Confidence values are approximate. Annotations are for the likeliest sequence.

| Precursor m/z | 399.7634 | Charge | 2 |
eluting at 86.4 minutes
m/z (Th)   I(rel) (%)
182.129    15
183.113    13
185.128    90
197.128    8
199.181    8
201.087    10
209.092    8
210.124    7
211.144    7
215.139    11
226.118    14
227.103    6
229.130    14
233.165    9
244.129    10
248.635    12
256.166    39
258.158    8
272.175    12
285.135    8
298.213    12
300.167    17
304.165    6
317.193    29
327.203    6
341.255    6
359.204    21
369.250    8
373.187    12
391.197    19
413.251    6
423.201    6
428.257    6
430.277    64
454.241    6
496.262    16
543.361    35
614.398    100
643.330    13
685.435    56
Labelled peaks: 317.193 -> y3, 430.277 -> y4, 543.361 -> y5, 614.398 -> y6, 685.435 -> y7, 185.128 -> b2, 256.166 -> b3, 369.250 -> b4, 229.130 -> y2-NH3, 300.167 -> y3-NH3, 413.251 -> y4-NH3, 341.255 -> a4, 298.213 -> internal ALI
Putative peptide: LAALIAAR (0.99)
Modifications: none
Elemental formula: C36H67N11O9
Calculated mass: 797.5123 Da
Precursor error: -0.1 ppm
Share of listed intensity explained: 63%
Bonds covered: 5 of 7
Protein: Schlafen AlbA-2 domain-containing protein (CT0676, Q8KEL2)
Position in protein: 77-84
Residues whose order the peaks leave open: A6-R8

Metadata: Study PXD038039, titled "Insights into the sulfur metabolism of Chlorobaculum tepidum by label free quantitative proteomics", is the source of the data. The sample was taken from Chlorobaculum tepidum TLS. Conditions of this sample: material: whole cell lysate; time: 20 hours post incubation. Enzyme: trypsin. Peptide fragmentation: HCD.